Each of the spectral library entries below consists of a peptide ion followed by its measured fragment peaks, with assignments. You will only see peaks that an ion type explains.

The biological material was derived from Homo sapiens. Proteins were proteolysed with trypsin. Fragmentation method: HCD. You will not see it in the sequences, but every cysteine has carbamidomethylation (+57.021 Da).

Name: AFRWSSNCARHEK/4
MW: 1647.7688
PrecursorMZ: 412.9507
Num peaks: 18
120.081 733 F immonium
129.102 717 y1-H2O
130.086 346 y1-NH3
147.113 379 y1
159.092 279 W immonium
191.118 344 a2
258.145 224 y2-H2O
375.213 109 b3
400.696 113 y6++
457.716 119 y7++
477.561 483 y11+++
490.256 103 int FRW
501.233 451 y8++
526.585 999 y12+++
544.749 151 y9++
569.313 97 y4
640.352 152 y5
800.384 145 y6
Assignment confidence: almost certain, 99%

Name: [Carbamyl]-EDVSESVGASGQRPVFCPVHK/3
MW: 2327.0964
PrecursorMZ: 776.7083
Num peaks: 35
173.056 347 b1
187.108 91 int VS
266.161 123 y2-H2O
284.124 48 int DVS-H2O
284.171 229 y2
288.083 570 b2
302.135 56 int DVS
359.156 311 a3
387.151 539 b3
456.172 132 b4-H2O
474.184 150 b4
480.292 101 y4
585.214 95 b5-H2O
640.321 61 y5
662.853 107 y11++
672.247 77 b6-H2O
706.362 217 y12++
741.889 96 y13++
761.391 55 y14-H2O++
761.889 59 y14-NH3++
770.396 742 y14++
811.417 44 y15-NH3++
819.931 300 y15++
854.935 73 y16-NH3++
863.446 422 y16++
863.946 520 y16++ 13C
918.961 55 y17-H2O++
927.966 291 y17++
928.468 385 y17++ 13C
962.480 132 y18-H2O++
971.483 999 y18++
983.510 76 y8
1021.013 108 y19++
1069.522 47 y20-H2O++
1078.530 180 y20++
Assignment confidence: almost certain, 99%

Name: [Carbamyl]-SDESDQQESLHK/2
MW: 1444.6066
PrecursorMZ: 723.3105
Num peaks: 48
129.102 172 y1-H2O
130.086 165 y1-NH3
131.045 97 b1
147.113 292 y1
175.072 187 int SD-CO
185.056 358 int SD-H2O
199.072 110 int ES-H2O
203.066 567 int SD
217.082 231 int ES
228.062 928 b2-H2O
240.098 84 int QE-H2O
244.093 90 int DQ
245.077 564 int DE
246.072 113 b2
251.151 117 int LH
258.109 99 int QE
266.161 456 y2-H2O
284.172 999 y2
314.099 266 int DES-H2O
331.125 156 int SDQ
332.109 571 int DES
338.183 97 int SLH
375.115 289 b3
397.255 188 y3
426.222 91 y7-H2O++
426.713 207 y7-NH3++
459.183 89 int SDQQ
466.277 84 y4-H2O
467.226 89 int ESLH
484.288 613 y4
536.257 143 y9++
559.166 65 b5-H2O
591.773 92 y10-H2O++
595.321 167 y5-H2O
613.330 425 y5
741.390 346 y6
851.436 124 y7-H2O
852.422 518 y7-NH3
869.447 290 y7
966.465 66 y8-H2O
967.449 114 y8-NH3
984.475 536 y8
1053.495 125 y9-H2O
1054.485 129 y9-NH3
1071.507 793 y9
1182.545 81 y10-H2O
1200.547 127 y10
1315.577 83 y11
Assignment confidence: almost certain, 99%